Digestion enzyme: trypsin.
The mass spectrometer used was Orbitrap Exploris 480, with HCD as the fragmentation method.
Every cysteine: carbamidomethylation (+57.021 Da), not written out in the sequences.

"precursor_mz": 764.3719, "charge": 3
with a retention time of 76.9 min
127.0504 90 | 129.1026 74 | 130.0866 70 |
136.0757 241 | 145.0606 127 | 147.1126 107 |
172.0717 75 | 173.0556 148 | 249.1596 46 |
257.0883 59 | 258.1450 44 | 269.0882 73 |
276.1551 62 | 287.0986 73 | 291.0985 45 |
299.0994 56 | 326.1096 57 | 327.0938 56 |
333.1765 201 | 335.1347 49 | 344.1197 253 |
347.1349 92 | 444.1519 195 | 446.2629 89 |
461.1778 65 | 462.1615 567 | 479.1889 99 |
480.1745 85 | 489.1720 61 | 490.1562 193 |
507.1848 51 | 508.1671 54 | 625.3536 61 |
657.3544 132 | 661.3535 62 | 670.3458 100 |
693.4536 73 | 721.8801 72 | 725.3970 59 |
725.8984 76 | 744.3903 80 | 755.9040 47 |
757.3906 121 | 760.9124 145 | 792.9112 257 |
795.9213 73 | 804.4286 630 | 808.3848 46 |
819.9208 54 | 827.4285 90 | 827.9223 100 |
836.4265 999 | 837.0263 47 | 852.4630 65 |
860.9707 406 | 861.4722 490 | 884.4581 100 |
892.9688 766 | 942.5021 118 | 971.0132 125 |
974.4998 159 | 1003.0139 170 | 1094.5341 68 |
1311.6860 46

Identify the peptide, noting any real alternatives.
1) DGNGYISAAELRHVM(ox)TNLGEK 0.99

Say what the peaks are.
147.1126 y1; 276.1551 y2; 333.1765 y3; 446.2629 y4; 661.3535 y6; 808.3848 y7; 657.3544 y11^2; 721.8801 y12^2; 757.3906 y13^2; 792.9112 y14^2; 836.4265 y15^2; 892.9688 y16^2; 974.4998 y17^2; 1003.0139 y18^2; 173.0556 b2; 287.0986 b3; 344.1197 b4; 507.1848 b5; 129.1026 y1-18; 130.0866 y1-17; 258.1450 y2-18; 744.3903 y7-64; 625.3536 y11-64^2; 725.3970 y13-64^2; 760.9124 y14-64^2; 804.4286 y15-64^2; 827.4285 y15-18^2; 860.9707 y16-64^2; 884.4581 y16-17^2; 942.5021 y17-64^2; 971.0132 y18-64^2; 269.0882 b3-18; 326.1096 b4-18; 327.0938 b4-17; 489.1720 b5-18; 490.1562 b5-17; 145.0606 a2; 479.1889 a5; 172.0717 int GN; 335.1347 int NGY; 136.0757 immonium Y; 725.8984 y13-64^2+i; 861.4722 y16-64^2+i

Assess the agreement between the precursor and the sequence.
Computed m/z 764.3743, giving -3.2 ppm error.